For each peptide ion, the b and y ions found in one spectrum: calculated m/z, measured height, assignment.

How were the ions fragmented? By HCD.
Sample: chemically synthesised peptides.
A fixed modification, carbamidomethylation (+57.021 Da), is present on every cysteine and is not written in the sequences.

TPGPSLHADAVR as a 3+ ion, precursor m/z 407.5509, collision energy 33
175.119 / 29 (y1)
199.108 / 15 (b2)
256.129 / 2 (b3)
274.187 / 4 (y2)
334.677 / 64 (y6²⁺)
345.224 / 51 (y3)
345.682 / 2 (b7²⁺)
391.219 / 17 (y7²⁺)
434.735 / 21 (y8²⁺)
460.251 / 38 (y4)
483.262 / 54 (y9²⁺)
511.773 / 100 (y10²⁺)
531.289 / 97 (y5)
553.298 / 1 (b6)
560.299 / 11 (y11²⁺)
668.347 / 69 (y6)
781.432 / 13 (y7)
868.464 / 21 (y8)
965.516 / 2 (y9)
1022.538 / 4 (y10)

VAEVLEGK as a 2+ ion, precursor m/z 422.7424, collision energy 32
147.113 / 10 (y1)
171.113 / 84 (b2)
204.134 / 85 (y2)
223.634 / 2 (y4²⁺)
300.155 / 63 (b3)
333.177 / 64 (y3)
399.224 / 4 (b4)
446.261 / 76 (y4)
545.329 / 55 (y5)
674.372 / 83 (y6)
745.409 / 100 (y7)

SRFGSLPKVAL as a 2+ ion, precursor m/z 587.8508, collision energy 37
132.102 / 7 (y1)
203.139 / 9 (y2)
244.140 / 2 (b2)
302.207 / 1 (y3)
324.677 / 3 (b6²⁺)
373.203 / 5 (b7²⁺)
430.302 / 2 (y4)
437.251 / 2 (b8²⁺)
486.785 / 32 (b9²⁺)
522.303 / 12 (b10²⁺)
527.355 / 3 (y5)
535.262 / 11 (b5)
648.346 / 100 (b6)
745.399 / 2 (b7)
873.494 / 34 (b8)
972.562 / 2 (b9)

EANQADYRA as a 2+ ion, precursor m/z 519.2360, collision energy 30
201.087 / 11 (b2)
246.156 / 15 (y2)
315.130 / 9 (b3)
362.175 / 5 (y6²⁺)
409.219 / 87 (y3)
419.196 / 14 (y7²⁺)
443.188 / 4 (b4)
524.246 / 77 (y4)
595.283 / 100 (y5)
723.342 / 34 (y6)
837.385 / 35 (y7)
908.422 / 3 (y8)

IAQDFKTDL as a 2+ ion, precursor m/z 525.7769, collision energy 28
132.102 / 16 (y1)
185.128 / 81 (b2)
247.129 / 12 (y2)
312.174 / 1 (y5²⁺)
313.187 / 18 (b3)
348.177 / 7 (y3)
428.214 / 9 (b4)
433.716 / 41 (y7²⁺)
460.230 / 10 (b8²⁺)
469.235 / 17 (y8²⁺)
476.271 / 31 (y4)
575.282 / 3 (b5)
623.340 / 41 (y5)
703.377 / 2 (b6)
738.367 / 82 (y6)
804.425 / 6 (b7)
866.425 / 77 (y7)
919.452 / 22 (b8)
937.463 / 100 (y8)

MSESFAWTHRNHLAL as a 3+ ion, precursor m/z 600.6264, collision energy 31
132.102 / 10 (y1)
203.139 / 6 (y2)
219.080 / 19 (b2)
348.122 / 2 (b3)
453.282 / 3 (y4)
481.270 / 2 (y8²⁺)
574.310 / 8 (y9²⁺)
609.828 / 13 (y10²⁺)
683.362 / 13 (y11²⁺)
723.426 / 4 (y6)
726.878 / 35 (y12²⁺)
742.828 / 5 (b12²⁺)
791.400 / 43 (y13²⁺)
834.916 / 100 (y14²⁺)
860.485 / 9 (y7)
961.533 / 9 (y8)
1147.612 / 5 (y9)
1218.649 / 4 (y10)